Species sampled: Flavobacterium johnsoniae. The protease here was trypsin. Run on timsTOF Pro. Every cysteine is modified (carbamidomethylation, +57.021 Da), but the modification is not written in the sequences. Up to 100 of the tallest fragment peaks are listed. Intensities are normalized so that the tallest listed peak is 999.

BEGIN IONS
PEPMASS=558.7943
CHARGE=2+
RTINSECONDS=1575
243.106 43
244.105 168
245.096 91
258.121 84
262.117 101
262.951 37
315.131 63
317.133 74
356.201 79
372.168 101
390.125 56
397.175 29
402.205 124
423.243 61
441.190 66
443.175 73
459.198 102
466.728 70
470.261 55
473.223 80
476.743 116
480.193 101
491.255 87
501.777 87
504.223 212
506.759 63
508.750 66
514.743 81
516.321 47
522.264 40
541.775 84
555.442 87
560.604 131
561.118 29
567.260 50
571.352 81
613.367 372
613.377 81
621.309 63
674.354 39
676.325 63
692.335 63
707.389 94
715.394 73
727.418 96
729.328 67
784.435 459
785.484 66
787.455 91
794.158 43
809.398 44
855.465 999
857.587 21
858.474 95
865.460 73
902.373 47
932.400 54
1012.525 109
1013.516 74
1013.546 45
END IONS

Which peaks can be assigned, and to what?
- 516.321: y_5
- 613.367: y_6
- 727.418: y_7
- 784.435: y_8
- 855.465: y_9
- 501.777: y_10++
- 262.117: b_2
- 504.223: b_5
- 729.328: b_7
- 244.105: b_2-H2O
- 245.096: b_2-NH3
- 372.168: b_4-H2O

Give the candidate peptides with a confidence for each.
NFAGNPQGLAK
Match probability: 0.99

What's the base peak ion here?
Assignment for m/z 855.465: y_9, i.e. the last 9 residues (AGNPQGLAK), charge 1+.

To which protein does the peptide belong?
histidine kinase (BKM63_13430, A0A1J7C743), residues 139 to 149 (not unique: other genes encoding it, 1).

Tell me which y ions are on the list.
y5, y6, y7, y8, y9 and y10.

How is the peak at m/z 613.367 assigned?
The peak at m/z 613.367 is assigned to y_6, which represents the last 6 residues (PQGLAK), charge 1+.